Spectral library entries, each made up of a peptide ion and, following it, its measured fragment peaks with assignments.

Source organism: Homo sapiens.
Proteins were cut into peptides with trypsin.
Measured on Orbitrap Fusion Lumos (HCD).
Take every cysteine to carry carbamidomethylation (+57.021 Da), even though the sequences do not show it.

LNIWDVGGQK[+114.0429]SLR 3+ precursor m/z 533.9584
```
859.476;100 (y7)
228.134;63 (b2)
1073.569;57 (y9)
958.543;35 (y8)
630.330;25 (y10²⁺)
802.455;23 (y6)
200.139;22 (a2)
159.092;21 (immonium W)
302.114;20 (internal WD)
617.375;20 (y4)
430.243;18 (y7²⁺)
375.236;18 (y3)
183.113;16
479.777;16 (y8²⁺)
1259.648;16 (y10)
415.199;16 (internal IWD)
211.108;16 (b2-NH3)
621.818;14 (y10-NH3²⁺)
482.278;14
537.290;12 (y9²⁺)
187.108;12 (internal DV-CO)
296.198;10
141.102;9
745.433;9 (y5)
199.181;9
401.731;9 (y6²⁺)
275.208;9
300.171;9 (internal IW)
500.759;9
272.176;8 (internal IW-CO)
175.119;8 (y1)
686.871;8 (y11²⁺)
285.087;7
341.219;5 (b3)
373.221;5 (y5²⁺)
288.204;5 (y2)
842.451;5 (y7-NH3)
512.215;5
364.708;5 (y5-NH3²⁺)
627.317;5
401.183;4 (internal WDV)
556.275;4
215.103;4 (internal DV)
726.308;4
618.306;4
642.316;4
529.245;4 (internal NIWD)
369.193;4
178.220;4
147.113;4
584.301;4
573.307;3
593.295;3
691.865;3
1085.564;3
621.325;3 (y10-H2O²⁺)
1056.548;3 (y9-NH3)
590.353;3
364.213;3 (y5-H2O²⁺)
618.386;3
422.754;3
650.812;3
727.409;3
485.253;3
```
Probability: 0.99